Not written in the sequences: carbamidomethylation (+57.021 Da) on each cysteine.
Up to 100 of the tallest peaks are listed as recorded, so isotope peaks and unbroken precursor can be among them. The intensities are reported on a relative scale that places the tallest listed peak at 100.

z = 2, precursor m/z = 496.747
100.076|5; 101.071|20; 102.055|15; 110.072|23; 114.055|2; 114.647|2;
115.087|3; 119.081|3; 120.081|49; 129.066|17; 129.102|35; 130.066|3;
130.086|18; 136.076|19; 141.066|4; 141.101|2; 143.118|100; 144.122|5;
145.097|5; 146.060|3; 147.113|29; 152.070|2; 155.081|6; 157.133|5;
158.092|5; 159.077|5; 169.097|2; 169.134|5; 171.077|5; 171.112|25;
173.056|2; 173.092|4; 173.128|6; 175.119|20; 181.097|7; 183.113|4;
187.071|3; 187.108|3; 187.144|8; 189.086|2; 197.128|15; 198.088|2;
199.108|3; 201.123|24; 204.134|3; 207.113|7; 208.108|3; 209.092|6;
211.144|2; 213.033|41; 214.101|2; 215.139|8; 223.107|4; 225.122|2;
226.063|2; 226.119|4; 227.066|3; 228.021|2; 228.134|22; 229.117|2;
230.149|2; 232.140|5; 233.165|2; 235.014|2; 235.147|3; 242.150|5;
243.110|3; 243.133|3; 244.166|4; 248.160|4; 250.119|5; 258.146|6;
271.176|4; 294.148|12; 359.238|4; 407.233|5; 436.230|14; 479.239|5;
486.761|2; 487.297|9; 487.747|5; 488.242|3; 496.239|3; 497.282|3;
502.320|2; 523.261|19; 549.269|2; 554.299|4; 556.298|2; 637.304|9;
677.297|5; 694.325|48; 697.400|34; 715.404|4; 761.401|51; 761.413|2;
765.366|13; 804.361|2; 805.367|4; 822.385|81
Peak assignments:
* 175.119 = y1 +R
* 232.140 = y2 +G
* 436.230 = y4 +GF
* 523.261 = y5 +S
* 637.304 = y6 +N
* 694.325 = y7 +G
* 765.366 = y8 +A
* 822.385 = y9 +G
* 171.112 = b2 +GI
* 228.134 = b3 +G
* 158.092 = y1-NH3
* 677.297 = y7-NH3
* 143.118 = a2
* 487.747 = precursor-H2O(2+)
* 101.071 = GA-CO internal
* 129.066 = GA internal
* 242.150 = IGA internal
* 243.110 = AGN internal
* 120.081 = immonium F
* 144.122 = a2 M+1
Peptide call: GIGAGNSGFGR
Confidence: almost certain
Other possibilities: none found
Modifications: none
Chemical formula: C41H65N15O14
Bond coverage: 8 of 10
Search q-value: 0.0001
Protein's organism: Danio rerio
Neutral mass: 991.479 Da

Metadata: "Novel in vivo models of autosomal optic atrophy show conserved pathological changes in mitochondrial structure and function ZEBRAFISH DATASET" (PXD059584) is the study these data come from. The sample was sourced from Danio rerio. The sample: material: larval heads. Protease: trypsin. Acquired on Q Exactive. Where isotope peaks gave a fragment's charge, it was converted to its singly charged m/z.